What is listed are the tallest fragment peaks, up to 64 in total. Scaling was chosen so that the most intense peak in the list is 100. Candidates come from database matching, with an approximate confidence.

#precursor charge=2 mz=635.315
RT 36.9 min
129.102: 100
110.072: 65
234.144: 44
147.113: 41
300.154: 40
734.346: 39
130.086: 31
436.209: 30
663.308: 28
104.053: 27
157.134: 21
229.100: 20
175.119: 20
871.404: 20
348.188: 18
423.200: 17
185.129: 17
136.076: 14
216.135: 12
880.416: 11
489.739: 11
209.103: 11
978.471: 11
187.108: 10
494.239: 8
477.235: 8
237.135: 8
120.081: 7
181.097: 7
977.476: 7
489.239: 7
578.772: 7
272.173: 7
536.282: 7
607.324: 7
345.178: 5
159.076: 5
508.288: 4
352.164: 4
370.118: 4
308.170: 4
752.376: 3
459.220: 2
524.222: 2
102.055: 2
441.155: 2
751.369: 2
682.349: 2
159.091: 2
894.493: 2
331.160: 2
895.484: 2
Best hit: IADVHAWENSK
How sure: 99%
PTMs: none | Formula: C56H84N16O18 | Monoisotopic mass: 1268.6149 Da | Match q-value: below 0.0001 | Measured neutral mass: 1268.615 Da | Stretches of unproven order: none
Peaks accounted for: 147.113 [y1] | 234.144 [y2] | 348.188 [y3] | 477.235 [y4] | 663.308 [y5] | 734.346 [y6] | 871.404 [y7] | 436.209 [y7++] | 578.772 [y10++] | 185.129 [b2] | 300.154 [b3] | 536.282 [b5] | 607.324 [b6] | 129.102 [y1-H2O] | 130.086 [y1-NH3] | 216.135 [y2-H2O] | 331.160 [y3-NH3] | 459.220 [y4-H2O] | 157.134 [a2] | 508.288 [a5] | 209.103 [HA internal] | 237.135 [VH internal] | 308.170 [VHA internal] | 352.164 [DVH internal] | 423.200 [ADVH internal] | 524.222 [HAWE internal] | 102.055 [immonium E] | 110.072 [immonium H] | 159.091 [immonium W]

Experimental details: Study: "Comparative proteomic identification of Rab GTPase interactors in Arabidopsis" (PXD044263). Sample origin: Arabidopsis thaliana. Enzymatic digestion was performed using trypsin. Instrument | Q Exactive.